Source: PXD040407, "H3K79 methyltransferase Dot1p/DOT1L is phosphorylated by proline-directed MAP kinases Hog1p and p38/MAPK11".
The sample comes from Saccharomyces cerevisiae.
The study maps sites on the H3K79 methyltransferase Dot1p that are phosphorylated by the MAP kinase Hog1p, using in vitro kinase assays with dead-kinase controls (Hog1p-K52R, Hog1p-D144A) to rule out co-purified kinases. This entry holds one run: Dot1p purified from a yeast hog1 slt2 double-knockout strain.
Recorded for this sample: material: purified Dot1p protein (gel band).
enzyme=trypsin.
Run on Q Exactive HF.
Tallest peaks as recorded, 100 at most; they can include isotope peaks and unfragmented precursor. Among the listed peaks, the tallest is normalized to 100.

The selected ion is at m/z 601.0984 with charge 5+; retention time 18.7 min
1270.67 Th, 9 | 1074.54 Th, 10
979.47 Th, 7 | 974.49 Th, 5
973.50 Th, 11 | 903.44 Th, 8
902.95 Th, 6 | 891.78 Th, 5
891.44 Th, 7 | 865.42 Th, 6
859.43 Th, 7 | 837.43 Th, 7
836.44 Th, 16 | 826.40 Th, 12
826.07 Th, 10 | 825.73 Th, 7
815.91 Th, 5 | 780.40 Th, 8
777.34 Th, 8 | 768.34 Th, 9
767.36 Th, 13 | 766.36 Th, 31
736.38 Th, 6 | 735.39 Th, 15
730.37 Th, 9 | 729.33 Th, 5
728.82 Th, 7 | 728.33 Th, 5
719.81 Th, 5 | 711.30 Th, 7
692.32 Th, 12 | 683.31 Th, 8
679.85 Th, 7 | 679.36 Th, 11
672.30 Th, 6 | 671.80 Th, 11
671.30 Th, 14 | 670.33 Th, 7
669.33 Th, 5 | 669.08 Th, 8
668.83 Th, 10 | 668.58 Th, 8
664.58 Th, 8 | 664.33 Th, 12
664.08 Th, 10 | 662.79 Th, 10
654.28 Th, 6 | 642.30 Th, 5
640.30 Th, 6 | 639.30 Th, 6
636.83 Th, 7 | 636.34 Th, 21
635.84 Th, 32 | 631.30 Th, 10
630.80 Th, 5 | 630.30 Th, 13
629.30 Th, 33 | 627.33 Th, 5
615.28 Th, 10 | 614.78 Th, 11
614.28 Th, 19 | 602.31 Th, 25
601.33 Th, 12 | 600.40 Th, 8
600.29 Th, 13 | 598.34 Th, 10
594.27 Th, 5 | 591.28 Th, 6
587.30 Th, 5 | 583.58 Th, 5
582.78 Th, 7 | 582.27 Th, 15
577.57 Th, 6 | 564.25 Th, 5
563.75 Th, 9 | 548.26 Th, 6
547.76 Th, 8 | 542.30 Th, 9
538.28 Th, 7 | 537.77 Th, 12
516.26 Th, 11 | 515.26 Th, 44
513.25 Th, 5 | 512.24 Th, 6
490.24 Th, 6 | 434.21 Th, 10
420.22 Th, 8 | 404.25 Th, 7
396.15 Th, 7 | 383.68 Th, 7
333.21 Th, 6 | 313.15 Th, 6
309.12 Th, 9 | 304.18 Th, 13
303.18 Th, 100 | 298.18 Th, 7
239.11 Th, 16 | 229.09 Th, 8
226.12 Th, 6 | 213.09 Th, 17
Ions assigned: 333.21 (y3), 404.25 (y4), 735.39 (y7), 836.44 (y8), 973.50 (y9), 1074.54 (y10), 537.77 (y10^2), 587.30 (y11^2), 1270.67 (y12), 635.84 (y12^2), 780.40 (y15^2), 815.91 (y16^2), 859.43 (y17^2), 902.95 (y18^2), 825.73 (y24^3), 226.12 (b3-18), 313.15 (b4-18), 298.18 (int. PVT), 538.28 (y10^2 isotope), 636.34 (y12^2 isotope), 636.83 (y12^2 2nd isotope), 826.07 (y24^3 isotope), 826.40 (y24^3 2nd isotope)
Assignment: AATSPVTHTHGHSSATTSPVTHTHGHASVK - 0.99
Chemical formula: C126H197N43O43; Calculated monoisotopic mass: 3000.4550 Da; Matched intensity: 22%; Bond coverage: 13 of 29; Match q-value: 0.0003; Observed mass: 3000.456 Da; Stretches of unproven order: A1-V6, T7-H12, T16-S18, H24-H26, S28-K30
Likely also present: ETNNNTM(+15.99)NVHNPDQR/3 at m/z 600.60, with 303.18 (y2), 515.26 (y4), 629.30 (y5), 766.36 (y6), 865.42 (y7), 979.47 (y8)